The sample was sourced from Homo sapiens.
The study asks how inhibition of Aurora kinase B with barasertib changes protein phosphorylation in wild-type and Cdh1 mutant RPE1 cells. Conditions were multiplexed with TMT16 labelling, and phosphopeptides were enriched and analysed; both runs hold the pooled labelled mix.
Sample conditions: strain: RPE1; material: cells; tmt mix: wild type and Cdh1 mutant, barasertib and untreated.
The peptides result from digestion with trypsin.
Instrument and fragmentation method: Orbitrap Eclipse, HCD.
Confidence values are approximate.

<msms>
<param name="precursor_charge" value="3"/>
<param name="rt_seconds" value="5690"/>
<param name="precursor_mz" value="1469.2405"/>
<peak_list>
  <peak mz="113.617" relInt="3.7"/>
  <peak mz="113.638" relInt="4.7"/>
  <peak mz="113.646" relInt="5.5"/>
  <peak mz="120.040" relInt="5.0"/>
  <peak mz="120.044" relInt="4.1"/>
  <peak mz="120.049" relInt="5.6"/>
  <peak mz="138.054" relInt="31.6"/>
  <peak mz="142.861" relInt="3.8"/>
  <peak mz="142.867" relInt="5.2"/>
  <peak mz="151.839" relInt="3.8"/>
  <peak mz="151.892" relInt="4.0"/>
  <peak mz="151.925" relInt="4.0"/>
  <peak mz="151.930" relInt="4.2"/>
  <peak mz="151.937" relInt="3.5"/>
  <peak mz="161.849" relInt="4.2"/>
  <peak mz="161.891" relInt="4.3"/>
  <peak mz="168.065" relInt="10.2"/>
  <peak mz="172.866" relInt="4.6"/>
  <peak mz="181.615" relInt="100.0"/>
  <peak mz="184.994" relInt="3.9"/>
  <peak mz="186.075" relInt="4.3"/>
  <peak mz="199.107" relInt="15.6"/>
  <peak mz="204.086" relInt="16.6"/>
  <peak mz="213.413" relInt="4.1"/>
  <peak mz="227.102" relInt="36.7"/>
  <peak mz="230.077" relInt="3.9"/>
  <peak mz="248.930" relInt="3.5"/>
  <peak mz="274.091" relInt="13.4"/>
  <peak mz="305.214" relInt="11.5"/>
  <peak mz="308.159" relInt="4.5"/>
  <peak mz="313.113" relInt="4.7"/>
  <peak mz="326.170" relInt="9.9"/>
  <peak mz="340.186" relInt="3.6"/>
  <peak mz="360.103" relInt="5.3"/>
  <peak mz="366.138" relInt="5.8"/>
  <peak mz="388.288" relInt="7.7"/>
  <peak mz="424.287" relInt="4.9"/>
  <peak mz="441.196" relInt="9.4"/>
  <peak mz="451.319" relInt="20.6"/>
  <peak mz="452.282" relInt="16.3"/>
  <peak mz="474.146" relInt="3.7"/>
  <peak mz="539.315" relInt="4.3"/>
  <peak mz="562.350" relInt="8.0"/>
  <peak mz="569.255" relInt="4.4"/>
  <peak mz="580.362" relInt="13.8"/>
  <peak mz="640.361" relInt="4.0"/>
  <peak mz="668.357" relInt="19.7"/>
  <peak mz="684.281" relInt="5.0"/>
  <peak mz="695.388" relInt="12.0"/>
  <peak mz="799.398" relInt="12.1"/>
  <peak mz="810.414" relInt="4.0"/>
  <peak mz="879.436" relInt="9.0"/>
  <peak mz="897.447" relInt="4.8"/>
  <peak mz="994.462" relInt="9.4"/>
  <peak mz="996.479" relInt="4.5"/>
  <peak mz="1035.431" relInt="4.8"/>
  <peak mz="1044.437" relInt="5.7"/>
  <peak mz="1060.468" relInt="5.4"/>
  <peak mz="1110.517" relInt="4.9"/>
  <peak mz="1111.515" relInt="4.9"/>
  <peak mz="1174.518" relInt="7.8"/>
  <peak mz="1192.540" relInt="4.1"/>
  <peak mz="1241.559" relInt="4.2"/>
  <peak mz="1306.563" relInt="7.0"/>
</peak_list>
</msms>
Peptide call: [TMTpro]-FSEMM[Oxidation]NNMGGDEDVDLPEVDGADDDS[Phospho]QDS[Phospho]DDEK[TMTpro]
Certainty: very likely
Other candidates: -
Molecular formula: C158[13C]14H265N39[15N]4O81P2S3 | Precursor error: +1.6 ppm | Explained intensity: 37% | Backbone bonds with an ion: 10 of 32 | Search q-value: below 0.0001 | Protein match: Prostaglandin E synthase 3 (PTGES3, Q15185) | Location: 123-155 | Protein's organism: Homo sapiens | Order not shown by the fragments: M5-N6, M8-S29
Assignments: 451.319 y1, 668.357 b3, 452.282 b1, 580.362 y2, 799.398 b4, 695.388 y3, 305.214 tag ion, 326.170 int. DLP, 441.196 int. PEVD, 994.462 y6-H3PO4, 879.436 y5-H3PO4, 562.350 y2-H2O, 1174.518 b7, 1060.468 b6, 360.103 int. DED, 1111.515 b7-CH4SO 13C, 424.287 a1, 1110.517 b7-CH4SO, 996.479 b6-CH4SO, 569.255 int. PEVDGA, 539.315 b2, 1241.559 b8-CH4SO, 810.414 y4, 640.361 a3, 230.077 int. GGD, 340.186 int. LPE